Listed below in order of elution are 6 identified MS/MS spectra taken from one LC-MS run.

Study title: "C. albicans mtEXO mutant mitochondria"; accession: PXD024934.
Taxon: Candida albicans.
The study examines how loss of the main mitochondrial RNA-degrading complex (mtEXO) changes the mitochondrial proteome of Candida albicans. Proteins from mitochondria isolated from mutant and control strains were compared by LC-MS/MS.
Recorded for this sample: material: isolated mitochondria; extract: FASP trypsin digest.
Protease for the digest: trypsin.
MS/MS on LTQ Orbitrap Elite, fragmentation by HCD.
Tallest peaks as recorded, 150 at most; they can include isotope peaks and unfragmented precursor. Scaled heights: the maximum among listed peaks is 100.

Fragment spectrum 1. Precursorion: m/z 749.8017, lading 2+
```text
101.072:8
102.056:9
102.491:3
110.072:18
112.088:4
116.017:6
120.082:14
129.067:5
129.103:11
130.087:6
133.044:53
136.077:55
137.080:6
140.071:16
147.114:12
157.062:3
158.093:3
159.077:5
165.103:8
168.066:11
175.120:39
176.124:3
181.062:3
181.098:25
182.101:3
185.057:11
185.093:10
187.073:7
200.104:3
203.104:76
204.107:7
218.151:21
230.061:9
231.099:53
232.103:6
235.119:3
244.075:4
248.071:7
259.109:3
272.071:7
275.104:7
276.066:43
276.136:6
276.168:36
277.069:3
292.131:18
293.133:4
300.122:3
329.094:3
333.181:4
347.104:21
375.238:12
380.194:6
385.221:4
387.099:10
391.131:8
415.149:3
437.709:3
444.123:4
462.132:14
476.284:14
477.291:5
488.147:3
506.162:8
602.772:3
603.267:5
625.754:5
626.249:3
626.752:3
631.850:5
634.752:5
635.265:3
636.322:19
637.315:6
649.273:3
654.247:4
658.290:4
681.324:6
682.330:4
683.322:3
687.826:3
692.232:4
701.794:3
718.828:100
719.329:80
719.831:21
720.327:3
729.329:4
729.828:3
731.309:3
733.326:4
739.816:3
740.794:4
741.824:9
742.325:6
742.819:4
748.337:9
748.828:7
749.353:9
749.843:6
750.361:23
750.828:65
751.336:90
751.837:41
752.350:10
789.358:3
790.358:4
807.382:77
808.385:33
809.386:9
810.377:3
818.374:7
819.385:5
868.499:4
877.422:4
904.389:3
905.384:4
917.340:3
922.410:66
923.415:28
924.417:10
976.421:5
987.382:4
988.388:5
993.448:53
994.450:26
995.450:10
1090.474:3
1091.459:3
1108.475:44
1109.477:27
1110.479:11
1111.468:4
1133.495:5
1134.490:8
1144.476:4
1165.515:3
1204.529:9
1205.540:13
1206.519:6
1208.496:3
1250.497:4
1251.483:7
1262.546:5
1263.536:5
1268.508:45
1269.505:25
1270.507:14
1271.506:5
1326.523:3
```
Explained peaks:
175.120: y1
276.168: y2
375.238: y3
476.284: y4
636.322: y5
807.382: y7
922.410: y8
993.448: y9
1108.475: y10
1268.508: y11
634.752: y11(2+)
231.099: b2
391.131: b3
506.162: b4
158.093: y1-NH3
790.358: y7-NH3
905.384: y8-NH3
976.421: y9-NH3
1090.474: y10-H2O
1250.497: y11-H2O
1251.483: y11-NH3
625.754: y11-H2O(2+)
488.147: b4-H2O
203.104: a2
740.794: precursor-H2O(2+)
159.077: DA-CO internal
187.073: DA internal
248.071: C(cam)D-CO internal
276.066: C(cam)D internal
347.104: C(cam)DA internal
462.132: C(cam)DAD internal
102.056: imm. E
112.088: imm. R-NH3
133.044: imm. C(cam)
176.124: y1 M+1
204.107: a2 M+1
232.103: b2 M+1
277.069: C(cam)D internal M+1
477.291: y4 M+1
808.385: y7 M+1
809.386: y7 M+2
923.415: y8 M+1
924.417: y8 M+2
994.450: y9 M+1
995.450: y9 M+2
1109.477: y10 M+1
1110.479: y10 M+2
1269.505: y11 M+1
1270.507: y11 M+2
1271.506: y11 M+3
Interpretation: TEC(cam)DADGNC(cam)TVTR (0.99)
Matched intensity: 49% | Source protein: Mitochondrial peculiar membrane protein 1 (CAALFM_CR03120WA, A0A1D8PSE0) | Location: 285-297

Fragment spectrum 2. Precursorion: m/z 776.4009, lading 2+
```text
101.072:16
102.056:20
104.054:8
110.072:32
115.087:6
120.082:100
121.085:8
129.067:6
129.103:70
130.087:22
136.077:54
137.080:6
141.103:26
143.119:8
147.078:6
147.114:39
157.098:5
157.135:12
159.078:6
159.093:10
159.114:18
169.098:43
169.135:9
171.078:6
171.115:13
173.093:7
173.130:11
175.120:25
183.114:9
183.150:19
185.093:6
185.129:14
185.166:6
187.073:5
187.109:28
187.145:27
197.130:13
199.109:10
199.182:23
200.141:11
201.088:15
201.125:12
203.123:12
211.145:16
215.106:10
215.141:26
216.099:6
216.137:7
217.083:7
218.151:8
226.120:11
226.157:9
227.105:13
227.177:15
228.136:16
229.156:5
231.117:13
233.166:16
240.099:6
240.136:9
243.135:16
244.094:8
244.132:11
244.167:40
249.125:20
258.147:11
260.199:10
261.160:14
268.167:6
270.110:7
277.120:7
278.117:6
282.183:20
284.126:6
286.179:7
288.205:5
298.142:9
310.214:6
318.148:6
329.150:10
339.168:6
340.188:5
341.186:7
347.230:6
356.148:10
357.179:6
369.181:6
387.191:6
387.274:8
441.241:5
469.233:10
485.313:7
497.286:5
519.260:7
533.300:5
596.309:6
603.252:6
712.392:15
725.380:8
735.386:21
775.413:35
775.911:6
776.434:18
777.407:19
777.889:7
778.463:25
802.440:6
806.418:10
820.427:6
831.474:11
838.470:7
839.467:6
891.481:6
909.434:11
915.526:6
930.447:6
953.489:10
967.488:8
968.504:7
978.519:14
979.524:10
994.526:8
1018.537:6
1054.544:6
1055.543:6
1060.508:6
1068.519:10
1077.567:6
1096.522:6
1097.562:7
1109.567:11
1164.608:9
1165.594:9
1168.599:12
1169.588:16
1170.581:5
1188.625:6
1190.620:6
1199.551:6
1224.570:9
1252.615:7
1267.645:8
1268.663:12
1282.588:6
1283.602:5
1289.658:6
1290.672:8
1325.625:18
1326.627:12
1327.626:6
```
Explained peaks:
175.120: y1
288.205: y2
387.274: y3
831.474: y7
994.526: y8
1109.567: y9
1224.570: y10
1325.625: y11
227.177: b2
310.214: b3-H2O
199.182: a2
102.056: imm. E
136.077: imm. Y
137.080: imm. Y M+1
1326.627: y11 M+1
1327.626: y11 M+2
Interpretation: LLTDDYSEEVVLR (0.90)
Matched intensity: 13% | Source protein: Fre7p (FRE7, A0A1D8PTG2) | Location: 126-138
Another precursor seems to contribute: APIVNSEIGSFSSLK, charge 2, m/z 774.92; its peaks: y1 147.114, b2 169.098, y2 260.199, b3 282.183, y3 347.230, y8 838.470, b10 968.504, y10 1054.544, y11 1168.599

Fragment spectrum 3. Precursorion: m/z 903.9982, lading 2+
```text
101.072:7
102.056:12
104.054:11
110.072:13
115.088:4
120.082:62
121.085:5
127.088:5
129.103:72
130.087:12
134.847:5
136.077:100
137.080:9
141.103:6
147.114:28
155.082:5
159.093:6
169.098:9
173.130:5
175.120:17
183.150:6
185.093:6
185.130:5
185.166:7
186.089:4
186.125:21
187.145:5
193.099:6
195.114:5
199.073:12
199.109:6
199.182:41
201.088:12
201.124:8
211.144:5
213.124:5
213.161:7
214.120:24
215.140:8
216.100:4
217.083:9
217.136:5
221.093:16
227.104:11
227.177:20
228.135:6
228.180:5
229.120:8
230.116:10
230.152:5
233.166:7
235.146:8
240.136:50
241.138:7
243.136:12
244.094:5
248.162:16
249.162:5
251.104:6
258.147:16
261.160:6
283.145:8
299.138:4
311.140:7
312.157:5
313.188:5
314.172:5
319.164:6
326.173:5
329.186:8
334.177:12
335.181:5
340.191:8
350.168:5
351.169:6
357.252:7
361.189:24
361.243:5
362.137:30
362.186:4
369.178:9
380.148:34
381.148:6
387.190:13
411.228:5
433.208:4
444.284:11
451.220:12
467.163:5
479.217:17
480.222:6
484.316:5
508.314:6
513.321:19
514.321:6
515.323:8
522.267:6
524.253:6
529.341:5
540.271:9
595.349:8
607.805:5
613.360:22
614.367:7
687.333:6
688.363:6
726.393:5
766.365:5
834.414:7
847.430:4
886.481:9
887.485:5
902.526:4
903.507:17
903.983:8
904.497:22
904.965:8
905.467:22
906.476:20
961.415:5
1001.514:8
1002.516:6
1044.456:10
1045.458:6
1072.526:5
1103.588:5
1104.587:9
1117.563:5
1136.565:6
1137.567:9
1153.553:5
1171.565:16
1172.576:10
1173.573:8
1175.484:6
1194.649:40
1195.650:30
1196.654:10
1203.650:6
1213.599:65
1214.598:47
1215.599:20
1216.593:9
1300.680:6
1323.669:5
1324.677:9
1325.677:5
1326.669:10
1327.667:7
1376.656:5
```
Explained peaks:
147.114: y1
248.162: y2
361.243: y3
508.314: y4
1194.649: y10
726.393: y12(2+)
227.177: b2
484.316: b4
613.360: b5
129.103: y1-H2O
130.087: y1-NH3
230.152: y2-H2O
595.349: b5-H2O
411.228: b7-H2O(2+)
199.182: a2
102.056: imm. E
120.082: imm. F
121.085: imm. F M+1
228.180: b2 M+1
614.367: b5 M+1
1195.650: y10 M+1
1196.654: y10 M+2
Interpretation: LIEKEPELAEFFITK (0.90)
Matched intensity: 24% | Source protein: AP-1 complex subunit gamma (APL4, A0A1D8PSB0) | Location: 163-177

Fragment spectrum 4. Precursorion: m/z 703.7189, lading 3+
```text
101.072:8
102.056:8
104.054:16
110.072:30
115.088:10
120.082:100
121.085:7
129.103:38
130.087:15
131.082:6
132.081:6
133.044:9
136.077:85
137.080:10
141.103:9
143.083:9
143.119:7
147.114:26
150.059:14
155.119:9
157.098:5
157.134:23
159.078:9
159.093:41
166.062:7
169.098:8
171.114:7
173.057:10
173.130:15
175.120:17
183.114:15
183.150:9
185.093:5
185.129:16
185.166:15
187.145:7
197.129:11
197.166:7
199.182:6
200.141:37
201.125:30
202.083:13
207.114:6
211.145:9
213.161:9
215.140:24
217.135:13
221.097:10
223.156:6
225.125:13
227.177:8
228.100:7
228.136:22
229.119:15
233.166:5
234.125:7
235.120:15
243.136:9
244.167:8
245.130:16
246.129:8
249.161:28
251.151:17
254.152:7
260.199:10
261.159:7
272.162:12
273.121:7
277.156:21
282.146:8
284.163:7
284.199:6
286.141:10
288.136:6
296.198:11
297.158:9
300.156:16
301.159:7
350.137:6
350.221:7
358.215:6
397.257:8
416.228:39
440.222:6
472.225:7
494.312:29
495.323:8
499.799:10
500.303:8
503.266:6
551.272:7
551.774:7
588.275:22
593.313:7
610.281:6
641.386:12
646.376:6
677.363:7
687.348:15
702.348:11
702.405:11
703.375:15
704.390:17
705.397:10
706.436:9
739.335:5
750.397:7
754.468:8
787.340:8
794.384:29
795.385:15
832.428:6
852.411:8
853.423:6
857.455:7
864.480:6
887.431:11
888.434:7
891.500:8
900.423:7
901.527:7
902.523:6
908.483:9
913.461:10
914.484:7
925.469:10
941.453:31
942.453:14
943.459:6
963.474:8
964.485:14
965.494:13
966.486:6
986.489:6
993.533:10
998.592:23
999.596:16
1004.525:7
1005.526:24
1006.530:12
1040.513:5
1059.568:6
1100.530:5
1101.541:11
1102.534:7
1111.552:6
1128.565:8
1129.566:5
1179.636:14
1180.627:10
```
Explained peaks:
147.114: y1
260.199: y2
397.257: y3
494.312: y4
641.386: y5
754.468: y6
901.527: y7
998.592: y8
499.799: y8(2+)
251.151: b2
350.221: b3
593.313: b6
297.158: b6(2+)
794.384: b9
941.453: b10
1040.513: b11
1111.552: b12
925.469: b18(2+)
129.103: y1-H2O
130.087: y1-NH3
750.397: y14-NH3(2+)
223.156: a2
913.461: a10
202.083: SGG internal
273.121: GASG internal
358.215: PFI internal
110.072: imm. H
120.082: imm. F
121.085: imm. F M+1
500.303: y8(2+) M+1
795.385: b9 M+1
902.523: y7 M+1
942.453: b10 M+1
943.459: b10 M+2
999.596: y8 M+1
Interpretation: IHVDGASGGFVAPFIFPHLK (0.99)
Matched intensity: 30% | Source protein: Glutamate decarboxylase (GAD1, A0A1D8PF79) | Location: 262-281

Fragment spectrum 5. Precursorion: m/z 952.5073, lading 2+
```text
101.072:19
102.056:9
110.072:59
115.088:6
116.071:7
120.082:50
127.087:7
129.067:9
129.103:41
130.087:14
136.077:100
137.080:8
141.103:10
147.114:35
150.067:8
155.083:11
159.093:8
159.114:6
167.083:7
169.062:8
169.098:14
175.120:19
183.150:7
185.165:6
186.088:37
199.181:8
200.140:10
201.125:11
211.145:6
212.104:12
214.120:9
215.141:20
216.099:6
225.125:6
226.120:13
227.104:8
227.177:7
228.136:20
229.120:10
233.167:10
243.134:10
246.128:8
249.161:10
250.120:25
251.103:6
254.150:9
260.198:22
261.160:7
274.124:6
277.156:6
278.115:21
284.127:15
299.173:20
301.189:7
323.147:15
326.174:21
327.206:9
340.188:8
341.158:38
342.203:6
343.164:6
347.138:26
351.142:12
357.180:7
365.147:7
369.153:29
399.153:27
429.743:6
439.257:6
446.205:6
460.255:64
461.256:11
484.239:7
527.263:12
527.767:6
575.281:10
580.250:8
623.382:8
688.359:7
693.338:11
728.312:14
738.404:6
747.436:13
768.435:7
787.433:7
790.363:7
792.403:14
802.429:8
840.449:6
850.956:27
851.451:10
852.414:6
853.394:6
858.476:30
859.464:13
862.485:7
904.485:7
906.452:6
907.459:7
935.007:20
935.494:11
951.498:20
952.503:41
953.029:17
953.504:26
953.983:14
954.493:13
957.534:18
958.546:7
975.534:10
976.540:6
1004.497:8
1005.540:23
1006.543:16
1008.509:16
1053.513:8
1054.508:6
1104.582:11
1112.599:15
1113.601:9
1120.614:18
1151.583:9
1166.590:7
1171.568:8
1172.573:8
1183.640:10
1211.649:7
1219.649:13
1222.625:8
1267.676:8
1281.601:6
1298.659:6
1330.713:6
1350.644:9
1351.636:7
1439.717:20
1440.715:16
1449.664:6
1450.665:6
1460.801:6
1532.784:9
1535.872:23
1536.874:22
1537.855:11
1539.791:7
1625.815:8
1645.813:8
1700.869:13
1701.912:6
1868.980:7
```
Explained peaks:
147.114: y1
260.198: y2
623.382: y5
738.404: y6
1112.599: y9
1535.872: y13
768.435: y13(2+)
369.153: b4
580.250: b6
693.338: b7
792.403: b8
906.452: b9
1053.513: b10
527.263: b10(2+)
1166.590: b11
129.103: y1-H2O
130.087: y1-NH3
351.142: b4-H2O
575.281: b11-NH3(2+)
1350.644: b13-H2O
341.158: a4
952.503: precursor(2+)
327.206: NIV internal
110.072: imm. H
120.082: imm. F
136.077: imm. Y
137.080: imm. Y M+1
527.767: b10(2+) M+1
1054.508: b10 M+1
1113.601: y9 M+1
1351.636: b13-H2O M+1
1536.874: y13 M+1
Interpretation: GSSHPNIVNFIDSYLLK (0.99)
Matched intensity: 32% | Source protein: Serine/threonine-protein kinase CST20 (CST20, P0CY24) | Location: 1003-1019
Another precursor seems to contribute: NYSVGDYVFGLIDPTSR, charge 2, m/z 951.97; its peaks: y1 175.120, b2 278.115, b3 365.147, y4 460.255, y8 858.476, y9 1005.540, y11 1267.676, y13 1439.717, y15 1625.815

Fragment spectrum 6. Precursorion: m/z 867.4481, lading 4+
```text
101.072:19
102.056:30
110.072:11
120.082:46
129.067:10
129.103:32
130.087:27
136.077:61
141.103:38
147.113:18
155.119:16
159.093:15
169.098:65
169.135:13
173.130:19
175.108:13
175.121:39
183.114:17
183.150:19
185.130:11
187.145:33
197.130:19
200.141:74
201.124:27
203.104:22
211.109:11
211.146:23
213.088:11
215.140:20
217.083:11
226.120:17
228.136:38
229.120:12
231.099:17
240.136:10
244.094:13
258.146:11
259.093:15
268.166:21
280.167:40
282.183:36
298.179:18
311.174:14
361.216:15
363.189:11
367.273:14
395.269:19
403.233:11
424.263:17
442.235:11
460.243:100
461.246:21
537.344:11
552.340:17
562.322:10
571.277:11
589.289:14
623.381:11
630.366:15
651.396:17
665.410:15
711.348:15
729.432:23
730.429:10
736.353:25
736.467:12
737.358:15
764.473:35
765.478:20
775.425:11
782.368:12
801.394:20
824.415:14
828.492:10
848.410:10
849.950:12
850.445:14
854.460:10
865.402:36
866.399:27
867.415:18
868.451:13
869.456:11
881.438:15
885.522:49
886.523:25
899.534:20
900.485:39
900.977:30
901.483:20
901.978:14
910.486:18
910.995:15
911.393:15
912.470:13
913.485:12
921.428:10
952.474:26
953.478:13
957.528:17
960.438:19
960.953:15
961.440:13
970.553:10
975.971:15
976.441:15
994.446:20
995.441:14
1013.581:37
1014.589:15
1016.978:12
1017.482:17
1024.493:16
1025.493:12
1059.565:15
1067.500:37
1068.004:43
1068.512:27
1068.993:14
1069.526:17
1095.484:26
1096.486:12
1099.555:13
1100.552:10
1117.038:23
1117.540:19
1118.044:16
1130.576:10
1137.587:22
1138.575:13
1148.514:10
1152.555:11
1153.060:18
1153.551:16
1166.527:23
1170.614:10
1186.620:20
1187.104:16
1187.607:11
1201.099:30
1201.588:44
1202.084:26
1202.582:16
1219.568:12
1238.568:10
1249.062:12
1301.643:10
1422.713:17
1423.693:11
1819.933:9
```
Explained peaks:
147.113: y1
363.189: y3
460.243: y4
589.289: y5
736.353: y6
865.402: y7
994.446: y8
1095.484: y9
1166.527: y10
824.415: y15(2+)
1422.713: y25(2+)
169.098: b2
282.183: b3
395.269: b4
623.381: b6
736.467: b7
899.534: b8
970.553: b9
1819.933: b16
910.486: b16(2+)
129.103: y1-H2O
130.087: y1-NH3
258.146: y2-H2O
442.235: y4-H2O
571.277: y5-H2O
976.441: y8-H2O
1148.514: y10-H2O
1219.568: y11-H2O
141.103: a2
367.273: a4
280.167: PVT-H2O internal
298.179: PVT internal
552.340: PLILD internal
102.056: imm. E
120.082: imm. F
136.077: imm. Y
461.246: y4 M+1
737.358: y6 M+1
866.399: y7 M+1
910.995: b16(2+) M+1
995.441: y8 M+1
1096.486: y9 M+1
Interpretation: APLILDLYAESDYNKLPVTLAATEEFEPSEK (0.99)
Matched intensity: 34% | Source protein: Glycerol-3-phosphate dehydrogenase (GUT2, A0A1D8PMP1) | Location: 517-547